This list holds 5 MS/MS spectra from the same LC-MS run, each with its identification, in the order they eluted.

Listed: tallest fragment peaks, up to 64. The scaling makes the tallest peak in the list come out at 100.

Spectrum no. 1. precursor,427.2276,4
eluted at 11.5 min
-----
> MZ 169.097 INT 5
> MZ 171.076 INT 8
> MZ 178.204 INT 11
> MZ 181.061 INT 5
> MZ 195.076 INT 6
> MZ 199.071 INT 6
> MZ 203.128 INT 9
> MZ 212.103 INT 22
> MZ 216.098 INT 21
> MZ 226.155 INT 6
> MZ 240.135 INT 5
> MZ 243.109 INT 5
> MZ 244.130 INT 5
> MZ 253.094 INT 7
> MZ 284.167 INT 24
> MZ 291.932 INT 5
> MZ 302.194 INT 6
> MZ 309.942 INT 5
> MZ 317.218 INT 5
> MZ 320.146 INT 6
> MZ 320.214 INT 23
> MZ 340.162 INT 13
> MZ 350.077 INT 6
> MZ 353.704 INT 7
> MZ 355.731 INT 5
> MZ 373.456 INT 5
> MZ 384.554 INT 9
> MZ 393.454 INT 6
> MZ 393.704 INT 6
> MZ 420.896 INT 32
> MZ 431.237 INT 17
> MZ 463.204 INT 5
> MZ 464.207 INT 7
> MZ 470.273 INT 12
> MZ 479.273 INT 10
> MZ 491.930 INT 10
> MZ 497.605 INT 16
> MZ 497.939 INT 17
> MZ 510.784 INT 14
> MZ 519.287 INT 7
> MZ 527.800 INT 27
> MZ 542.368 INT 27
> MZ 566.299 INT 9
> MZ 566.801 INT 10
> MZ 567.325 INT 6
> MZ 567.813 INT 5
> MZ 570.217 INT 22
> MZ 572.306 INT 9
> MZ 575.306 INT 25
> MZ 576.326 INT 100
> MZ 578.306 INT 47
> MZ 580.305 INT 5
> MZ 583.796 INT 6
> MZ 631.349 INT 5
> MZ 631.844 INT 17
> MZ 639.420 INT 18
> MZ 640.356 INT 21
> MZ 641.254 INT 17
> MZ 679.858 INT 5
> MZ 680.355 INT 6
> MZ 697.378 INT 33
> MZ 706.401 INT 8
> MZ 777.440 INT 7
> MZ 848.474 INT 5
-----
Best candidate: TNPNQPPPRHPPTRP, almost certain, 99%
Mods: none; Molecular formula: C74H116N26O21; Backbone bonds with an ion: 8 of 14
Fragment matches:
-----
> MZ 169.097 INT 5 ?
> MZ 171.076 INT 8 ?
> MZ 178.204 INT 11 ?
> MZ 181.061 INT 5 ?
> MZ 195.076 INT 6 ?
> MZ 199.071 INT 6 b2-NH3
> MZ 203.128 INT 9 ?
> MZ 212.103 INT 22 ?
> MZ 216.098 INT 21 b2
> MZ 226.155 INT 6 ?
> MZ 240.135 INT 5 ?
> MZ 243.109 INT 5 ?
> MZ 244.130 INT 5 ?
> MZ 253.094 INT 7 ?
> MZ 284.167 INT 24 y5 2+
> MZ 291.932 INT 5 ?
> MZ 302.194 INT 6 ?
> MZ 309.942 INT 5 ?
> MZ 317.218 INT 5 ?
> MZ 320.146 INT 6 ?
> MZ 320.214 INT 23 ?
> MZ 340.162 INT 13 internal PNQ
> MZ 350.077 INT 6 ?
> MZ 353.704 INT 7 ?
> MZ 355.731 INT 5 ?
> MZ 373.456 INT 5 y13 4+
> MZ 384.554 INT 9 y10 3+
> MZ 393.454 INT 6 ?
> MZ 393.704 INT 6 ?
> MZ 420.896 INT 32 ?
> MZ 431.237 INT 17 ?
> MZ 463.204 INT 5 ?
> MZ 464.207 INT 7 ?
> MZ 470.273 INT 12 y4
> MZ 479.273 INT 10 y8 2+
> MZ 491.930 INT 10 ?
> MZ 497.605 INT 16 y13 3+
> MZ 497.939 INT 17 y13 3+ iso1
> MZ 510.784 INT 14 ?
> MZ 519.287 INT 7 y9-NH3 2+
> MZ 527.800 INT 27 y9 2+
> MZ 542.368 INT 27 ?
> MZ 566.299 INT 9 ?
> MZ 566.801 INT 10 ?
> MZ 567.325 INT 6 y5
> MZ 567.813 INT 5 y10-NH3 2+
> MZ 570.217 INT 22 ?
> MZ 572.306 INT 9 ?
> MZ 575.306 INT 25 ?
> MZ 576.326 INT 100 y10 2+
> MZ 578.306 INT 47 ?
> MZ 580.305 INT 5 ?
> MZ 583.796 INT 6 ?
> MZ 631.349 INT 5 y11-H2O 2+
> MZ 631.844 INT 17 y11-NH3 2+
> MZ 639.420 INT 18 ?
> MZ 640.356 INT 21 y11 2+
> MZ 641.254 INT 17 ?
> MZ 679.858 INT 5 ?
> MZ 680.355 INT 6 ?
> MZ 697.378 INT 33 y12 2+
> MZ 706.401 INT 8 ?
> MZ 777.440 INT 7 ?
> MZ 848.474 INT 5 ?
-----

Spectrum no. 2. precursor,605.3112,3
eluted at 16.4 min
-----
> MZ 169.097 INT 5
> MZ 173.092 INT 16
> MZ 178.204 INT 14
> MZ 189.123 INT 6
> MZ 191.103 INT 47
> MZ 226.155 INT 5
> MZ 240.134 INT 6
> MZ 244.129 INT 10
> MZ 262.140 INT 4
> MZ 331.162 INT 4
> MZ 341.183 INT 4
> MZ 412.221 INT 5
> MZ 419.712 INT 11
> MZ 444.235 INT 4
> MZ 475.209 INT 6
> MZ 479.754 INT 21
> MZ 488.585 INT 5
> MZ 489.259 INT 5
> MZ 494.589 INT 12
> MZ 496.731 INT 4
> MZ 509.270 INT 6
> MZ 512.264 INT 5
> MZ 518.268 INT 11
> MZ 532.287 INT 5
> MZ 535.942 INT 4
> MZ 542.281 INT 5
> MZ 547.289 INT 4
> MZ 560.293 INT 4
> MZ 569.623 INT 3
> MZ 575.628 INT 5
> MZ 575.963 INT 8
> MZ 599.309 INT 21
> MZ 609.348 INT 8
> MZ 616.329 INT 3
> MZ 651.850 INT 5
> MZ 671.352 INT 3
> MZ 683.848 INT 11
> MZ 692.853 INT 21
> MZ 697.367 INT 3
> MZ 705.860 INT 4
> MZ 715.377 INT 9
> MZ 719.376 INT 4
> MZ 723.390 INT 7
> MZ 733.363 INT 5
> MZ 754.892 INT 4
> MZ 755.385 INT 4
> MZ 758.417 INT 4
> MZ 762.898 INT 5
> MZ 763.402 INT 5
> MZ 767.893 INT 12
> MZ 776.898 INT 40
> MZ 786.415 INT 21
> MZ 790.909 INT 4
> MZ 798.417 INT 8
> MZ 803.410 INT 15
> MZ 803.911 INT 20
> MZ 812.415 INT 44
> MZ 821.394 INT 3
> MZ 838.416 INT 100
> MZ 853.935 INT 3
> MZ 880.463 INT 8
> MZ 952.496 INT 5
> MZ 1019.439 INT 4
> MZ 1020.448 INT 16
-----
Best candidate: PGQRAVNDPKYGTPAATA, highly likely, 90%
Mods: none; Molecular formula: C78H124N24O26; Backbone bonds with an ion: 7 of 17
Fragment matches:
-----
> MZ 169.097 INT 5 internal PA
> MZ 173.092 INT 16 y2-H2O
> MZ 178.204 INT 14 ?
> MZ 189.123 INT 6 ?
> MZ 191.103 INT 47 y2
> MZ 226.155 INT 5 internal PK
> MZ 240.134 INT 6 internal PAA
> MZ 244.129 INT 10 y3-H2O
> MZ 262.140 INT 4 y3
> MZ 331.162 INT 4 ?
> MZ 341.183 INT 4 internal DPK
> MZ 412.221 INT 5 y5-H2O
> MZ 419.712 INT 11 b8 2+
> MZ 444.235 INT 4 ?
> MZ 475.209 INT 6 ?
> MZ 479.754 INT 21 y10-H2O 2+
> MZ 488.585 INT 5 ?
> MZ 489.259 INT 5 ?
> MZ 494.589 INT 12 ?
> MZ 496.731 INT 4 ?
> MZ 509.270 INT 6 ?
> MZ 512.264 INT 5 ?
> MZ 518.268 INT 11 ?
> MZ 532.287 INT 5 b10 2+
> MZ 535.942 INT 4 ?
> MZ 542.281 INT 5 ?
> MZ 547.289 INT 4 internal PKYGT
> MZ 560.293 INT 4 ?
> MZ 569.623 INT 3 ?
> MZ 575.628 INT 5 ?
> MZ 575.963 INT 8 ?
> MZ 599.309 INT 21 parent-H2O 3+
> MZ 609.348 INT 8 b6
> MZ 616.329 INT 3 ?
> MZ 651.850 INT 5 ?
> MZ 671.352 INT 3 ?
> MZ 683.848 INT 11 b13-H2O 2+
> MZ 692.853 INT 21 b13 2+
> MZ 697.367 INT 3 ?
> MZ 705.860 INT 4 ?
> MZ 715.377 INT 9 ?
> MZ 719.376 INT 4 ?
> MZ 723.390 INT 7 b7
> MZ 733.363 INT 5 ?
> MZ 754.892 INT 4 ?
> MZ 755.385 INT 4 ?
> MZ 758.417 INT 4 ?
> MZ 762.898 INT 5 ?
> MZ 763.402 INT 5 ?
> MZ 767.893 INT 12 b15-H2O 2+
> MZ 776.898 INT 40 b15 2+
> MZ 786.415 INT 21 ?
> MZ 790.909 INT 4 ?
> MZ 798.417 INT 8 ?
> MZ 803.410 INT 15 b16-H2O 2+
> MZ 803.911 INT 20 b16-H2O 2+ iso1
> MZ 812.415 INT 44 b16 2+
> MZ 821.394 INT 3 b8-NH3
> MZ 838.416 INT 100 b8
> MZ 853.935 INT 3 b17-H2O 2+
> MZ 880.463 INT 8 ?
> MZ 952.496 INT 5 ?
> MZ 1019.439 INT 4 ?
> MZ 1020.448 INT 16 ?
-----

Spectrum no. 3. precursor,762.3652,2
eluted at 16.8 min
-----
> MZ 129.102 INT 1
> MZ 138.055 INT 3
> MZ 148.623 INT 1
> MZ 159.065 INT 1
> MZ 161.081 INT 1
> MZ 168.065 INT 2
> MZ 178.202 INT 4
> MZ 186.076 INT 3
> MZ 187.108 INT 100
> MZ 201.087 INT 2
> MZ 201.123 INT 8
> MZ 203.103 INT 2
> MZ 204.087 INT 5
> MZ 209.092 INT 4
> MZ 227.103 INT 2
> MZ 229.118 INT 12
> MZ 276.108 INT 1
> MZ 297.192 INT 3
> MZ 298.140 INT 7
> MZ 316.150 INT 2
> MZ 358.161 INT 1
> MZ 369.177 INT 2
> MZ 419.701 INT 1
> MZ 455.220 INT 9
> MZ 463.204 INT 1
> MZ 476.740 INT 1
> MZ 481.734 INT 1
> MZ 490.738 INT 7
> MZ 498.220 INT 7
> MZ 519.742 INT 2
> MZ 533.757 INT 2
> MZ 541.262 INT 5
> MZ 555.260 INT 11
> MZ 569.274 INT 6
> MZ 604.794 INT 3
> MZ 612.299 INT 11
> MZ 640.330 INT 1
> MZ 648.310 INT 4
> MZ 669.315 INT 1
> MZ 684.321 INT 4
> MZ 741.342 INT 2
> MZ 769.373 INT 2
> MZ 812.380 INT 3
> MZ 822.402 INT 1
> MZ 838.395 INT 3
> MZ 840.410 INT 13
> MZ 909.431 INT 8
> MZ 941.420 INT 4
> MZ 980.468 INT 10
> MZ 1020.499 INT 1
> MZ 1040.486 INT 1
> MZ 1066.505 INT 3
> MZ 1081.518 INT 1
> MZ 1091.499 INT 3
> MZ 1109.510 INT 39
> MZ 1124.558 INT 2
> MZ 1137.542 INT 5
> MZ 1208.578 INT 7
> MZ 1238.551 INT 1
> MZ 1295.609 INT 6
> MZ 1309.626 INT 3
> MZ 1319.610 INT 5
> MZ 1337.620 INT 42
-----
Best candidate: VEPAKDEAPEAAEPA, almost certain, 99%
Mods: none; Molecular formula: C65H102N16O26; Backbone bonds with an ion: 8 of 14
Fragment matches:
-----
> MZ 129.102 INT 1 ?
> MZ 138.055 INT 3 ?
> MZ 148.623 INT 1 ?
> MZ 159.065 INT 1 ?
> MZ 161.081 INT 1 ?
> MZ 168.065 INT 2 ?
> MZ 178.202 INT 4 ?
> MZ 186.076 INT 3 ?
> MZ 187.108 INT 100 y2
> MZ 201.087 INT 2 internal EA
> MZ 201.123 INT 8 a2
> MZ 203.103 INT 2 ?
> MZ 204.087 INT 5 ?
> MZ 209.092 INT 4 internal EP-H2O
> MZ 227.103 INT 2 internal EP
> MZ 229.118 INT 12 b2
> MZ 276.108 INT 1 ?
> MZ 297.192 INT 3 internal PAK
> MZ 298.140 INT 7 y3-H2O
> MZ 316.150 INT 2 y3
> MZ 358.161 INT 1 ?
> MZ 369.177 INT 2 y4-H2O
> MZ 419.701 INT 1 ?
> MZ 455.220 INT 9 ?
> MZ 463.204 INT 1 ?
> MZ 476.740 INT 1 ?
> MZ 481.734 INT 1 ?
> MZ 490.738 INT 7 ?
> MZ 498.220 INT 7 internal PEAAE
> MZ 519.742 INT 2 ?
> MZ 533.757 INT 2 b10 2+
> MZ 541.262 INT 5 internal PAKDE
> MZ 555.260 INT 11 y11-H2O 2+
> MZ 569.274 INT 6 b11 2+
> MZ 604.794 INT 3 b12 2+
> MZ 612.299 INT 11 internal PAKDEA
> MZ 640.330 INT 1 b6
> MZ 648.310 INT 4 y13 2+
> MZ 669.315 INT 1 b13 2+
> MZ 684.321 INT 4 y7
> MZ 741.342 INT 2 ?
> MZ 769.373 INT 2 b7
> MZ 812.380 INT 3 ?
> MZ 822.402 INT 1 b8-H2O
> MZ 838.395 INT 3 ?
> MZ 840.410 INT 13 b8
> MZ 909.431 INT 8 ?
> MZ 941.420 INT 4 ?
> MZ 980.468 INT 10 ?
> MZ 1020.499 INT 1 ?
> MZ 1040.486 INT 1 ?
> MZ 1066.505 INT 3 b10
> MZ 1081.518 INT 1 ?
> MZ 1091.499 INT 3 ?
> MZ 1109.510 INT 39 y11-H2O
> MZ 1124.558 INT 2 ?
> MZ 1137.542 INT 5 b11
> MZ 1208.578 INT 7 b12
> MZ 1238.551 INT 1 ?
> MZ 1295.609 INT 6 y13
> MZ 1309.626 INT 3 a13
> MZ 1319.610 INT 5 b13-H2O
> MZ 1337.620 INT 42 b13
-----

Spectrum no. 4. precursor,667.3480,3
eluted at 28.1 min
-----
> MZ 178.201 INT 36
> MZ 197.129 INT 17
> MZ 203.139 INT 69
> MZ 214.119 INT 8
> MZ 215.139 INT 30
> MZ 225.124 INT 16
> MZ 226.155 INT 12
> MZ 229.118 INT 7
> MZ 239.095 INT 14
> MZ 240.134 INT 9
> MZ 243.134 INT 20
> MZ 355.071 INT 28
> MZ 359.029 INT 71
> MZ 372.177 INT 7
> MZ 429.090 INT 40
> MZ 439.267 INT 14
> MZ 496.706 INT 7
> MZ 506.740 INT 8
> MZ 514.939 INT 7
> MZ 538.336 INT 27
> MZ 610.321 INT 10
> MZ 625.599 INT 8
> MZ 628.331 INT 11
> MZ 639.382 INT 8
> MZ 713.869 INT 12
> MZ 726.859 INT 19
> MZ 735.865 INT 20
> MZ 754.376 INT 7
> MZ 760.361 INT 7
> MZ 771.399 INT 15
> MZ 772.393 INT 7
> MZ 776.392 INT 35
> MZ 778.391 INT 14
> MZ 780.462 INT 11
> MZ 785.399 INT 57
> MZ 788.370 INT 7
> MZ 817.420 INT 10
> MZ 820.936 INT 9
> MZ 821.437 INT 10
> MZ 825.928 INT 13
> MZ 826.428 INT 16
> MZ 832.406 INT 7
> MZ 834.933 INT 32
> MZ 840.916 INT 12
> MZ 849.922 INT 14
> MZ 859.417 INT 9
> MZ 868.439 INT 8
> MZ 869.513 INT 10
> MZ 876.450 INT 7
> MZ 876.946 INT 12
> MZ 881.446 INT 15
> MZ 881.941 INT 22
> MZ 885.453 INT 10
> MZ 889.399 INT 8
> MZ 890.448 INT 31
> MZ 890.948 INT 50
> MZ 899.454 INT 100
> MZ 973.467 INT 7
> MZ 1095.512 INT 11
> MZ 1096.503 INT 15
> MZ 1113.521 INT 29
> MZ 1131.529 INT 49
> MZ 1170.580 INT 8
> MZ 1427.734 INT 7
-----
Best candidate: EIEKQGSSNGTPKNVVEIA, almost certain, 99%
Mods: none; Molecular formula: C84H142N24O32; Backbone bonds with an ion: 11 of 18
Fragment matches:
-----
> MZ 178.201 INT 36 ?
> MZ 197.129 INT 17 ?
> MZ 203.139 INT 69 y2
> MZ 214.119 INT 8 internal NV
> MZ 215.139 INT 30 a2
> MZ 225.124 INT 16 b2-H2O
> MZ 226.155 INT 12 internal PK
> MZ 229.118 INT 7 internal VE
> MZ 239.095 INT 14 ?
> MZ 240.134 INT 9 ?
> MZ 243.134 INT 20 b2
> MZ 355.071 INT 28 ?
> MZ 359.029 INT 71 ?
> MZ 372.177 INT 7 b3
> MZ 429.090 INT 40 ?
> MZ 439.267 INT 14 internal PKNV
> MZ 496.706 INT 7 ?
> MZ 506.740 INT 8 b10-H2O 2+
> MZ 514.939 INT 7 ?
> MZ 538.336 INT 27 internal PKNVV
> MZ 610.321 INT 10 b5-H2O
> MZ 625.599 INT 8 ?
> MZ 628.331 INT 11 b5
> MZ 639.382 INT 8 ?
> MZ 713.869 INT 12 ?
> MZ 726.859 INT 19 b14-H2O 2+
> MZ 735.865 INT 20 b14 2+
> MZ 754.376 INT 7 b7-H2O
> MZ 760.361 INT 7 ?
> MZ 771.399 INT 15 ?
> MZ 772.393 INT 7 b7
> MZ 776.392 INT 35 b15-H2O 2+
> MZ 778.391 INT 14 ?
> MZ 780.462 INT 11 ?
> MZ 785.399 INT 57 b15 2+
> MZ 788.370 INT 7 ?
> MZ 817.420 INT 10 ?
> MZ 820.936 INT 9 ?
> MZ 821.437 INT 10 ?
> MZ 825.928 INT 13 b16-H2O 2+
> MZ 826.428 INT 16 b16-H2O 2+ iso1
> MZ 832.406 INT 7 ?
> MZ 834.933 INT 32 b16 2+
> MZ 840.916 INT 12 ?
> MZ 849.922 INT 14 ?
> MZ 859.417 INT 9 b8
> MZ 868.439 INT 8 ?
> MZ 869.513 INT 10 y8
> MZ 876.450 INT 7 ?
> MZ 876.946 INT 12 ?
> MZ 881.446 INT 15 ?
> MZ 881.941 INT 22 ?
> MZ 885.453 INT 10 ?
> MZ 889.399 INT 8 ?
> MZ 890.448 INT 31 b17-H2O 2+
> MZ 890.948 INT 50 b17-NH3 2+
> MZ 899.454 INT 100 b17 2+
> MZ 973.467 INT 7 b9
> MZ 1095.512 INT 11 ?
> MZ 1096.503 INT 15 ?
> MZ 1113.521 INT 29 b11-H2O
> MZ 1131.529 INT 49 b11
> MZ 1170.580 INT 8 ?
> MZ 1427.734 INT 7 ?
-----

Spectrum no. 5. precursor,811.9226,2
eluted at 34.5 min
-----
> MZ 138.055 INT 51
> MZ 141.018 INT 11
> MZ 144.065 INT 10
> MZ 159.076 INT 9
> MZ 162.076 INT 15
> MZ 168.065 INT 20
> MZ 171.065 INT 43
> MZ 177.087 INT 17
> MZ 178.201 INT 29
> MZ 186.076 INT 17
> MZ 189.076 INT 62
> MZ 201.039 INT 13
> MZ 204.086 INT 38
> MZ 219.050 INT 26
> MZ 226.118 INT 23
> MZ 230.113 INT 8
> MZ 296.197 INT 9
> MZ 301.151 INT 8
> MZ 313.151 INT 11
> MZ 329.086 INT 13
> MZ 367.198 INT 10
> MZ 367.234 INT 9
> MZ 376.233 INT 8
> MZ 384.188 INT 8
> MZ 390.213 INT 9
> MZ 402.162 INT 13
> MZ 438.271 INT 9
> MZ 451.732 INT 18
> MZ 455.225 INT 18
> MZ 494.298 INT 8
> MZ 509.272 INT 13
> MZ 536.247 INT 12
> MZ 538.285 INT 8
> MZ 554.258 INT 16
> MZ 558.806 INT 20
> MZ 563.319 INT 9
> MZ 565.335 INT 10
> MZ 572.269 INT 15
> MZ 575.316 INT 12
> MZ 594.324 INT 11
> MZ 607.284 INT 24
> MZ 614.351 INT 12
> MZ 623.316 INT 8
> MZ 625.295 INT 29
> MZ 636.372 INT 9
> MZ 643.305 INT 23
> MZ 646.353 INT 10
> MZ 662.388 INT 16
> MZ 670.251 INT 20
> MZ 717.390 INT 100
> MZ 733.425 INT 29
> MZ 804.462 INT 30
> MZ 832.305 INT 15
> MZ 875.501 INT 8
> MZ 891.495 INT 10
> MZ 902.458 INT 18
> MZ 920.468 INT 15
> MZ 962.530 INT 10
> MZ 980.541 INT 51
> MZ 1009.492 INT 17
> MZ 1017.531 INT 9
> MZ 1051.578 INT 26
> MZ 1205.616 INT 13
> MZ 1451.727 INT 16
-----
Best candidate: STPQSAAPAPTPVVAASA, highly likely, 90%
Mods: none; Molecular formula: C70H115N19O25; Backbone bonds with an ion: 5 of 17
Fragment matches:
-----
> MZ 138.055 INT 51 ?
> MZ 141.018 INT 11 ?
> MZ 144.065 INT 10 ?
> MZ 159.076 INT 9 y2-H2O
> MZ 162.076 INT 15 ?
> MZ 168.065 INT 20 ?
> MZ 171.065 INT 43 ?
> MZ 177.087 INT 17 y2
> MZ 178.201 INT 29 ?
> MZ 186.076 INT 17 ?
> MZ 189.076 INT 62 ?
> MZ 201.039 INT 13 ?
> MZ 204.086 INT 38 ?
> MZ 219.050 INT 26 ?
> MZ 226.118 INT 23 ?
> MZ 230.113 INT 8 y3-H2O
> MZ 296.197 INT 9 internal PVV
> MZ 301.151 INT 8 y4-H2O
> MZ 313.151 INT 11 internal PQS
> MZ 329.086 INT 13 ?
> MZ 367.198 INT 10 internal PAPT
> MZ 367.234 INT 9 internal PVVA
> MZ 376.233 INT 8 ?
> MZ 384.188 INT 8 internal PQSA
> MZ 390.213 INT 9 ?
> MZ 402.162 INT 13 ?
> MZ 438.271 INT 9 internal PVVAA
> MZ 451.732 INT 18 ?
> MZ 455.225 INT 18 internal PQSAA
> MZ 494.298 INT 8 internal PTPVV
> MZ 509.272 INT 13 ?
> MZ 536.247 INT 12 ?
> MZ 538.285 INT 8 ?
> MZ 554.258 INT 16 b6-H2O
> MZ 558.806 INT 20 ?
> MZ 563.319 INT 9 internal PAPTPV
> MZ 565.335 INT 10 internal PTPVVA
> MZ 572.269 INT 15 b6
> MZ 575.316 INT 12 ?
> MZ 594.324 INT 11 ?
> MZ 607.284 INT 24 ?
> MZ 614.351 INT 12 y7
> MZ 623.316 INT 8 ?
> MZ 625.295 INT 29 b7-H2O
> MZ 636.372 INT 9 ?
> MZ 643.305 INT 23 b7
> MZ 646.353 INT 10 ?
> MZ 662.388 INT 16 ?
> MZ 670.251 INT 20 ?
> MZ 717.390 INT 100 ?
> MZ 733.425 INT 29 ?
> MZ 804.462 INT 30 ?
> MZ 832.305 INT 15 ?
> MZ 875.501 INT 8 ?
> MZ 891.495 INT 10 ?
> MZ 902.458 INT 18 ?
> MZ 920.468 INT 15 ?
> MZ 962.530 INT 10 y11-H2O
> MZ 980.541 INT 51 y11
> MZ 1009.492 INT 17 b11
> MZ 1017.531 INT 9 ?
> MZ 1051.578 INT 26 y12
> MZ 1205.616 INT 13 b13
> MZ 1451.727 INT 16 ?
-----

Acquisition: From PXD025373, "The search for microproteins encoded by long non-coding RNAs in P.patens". Organism of origin: Physcomitrium patens. Endogenous peptide extraction as described previously; LC-MS/MS on a Q Exactive HF. Conditions of this sample: material: gametophore; extract: endogenous peptides. Protease treatment was omitted before the peptides were measured. Mass spectrometer Q Exactive HF, fragmentation HCD.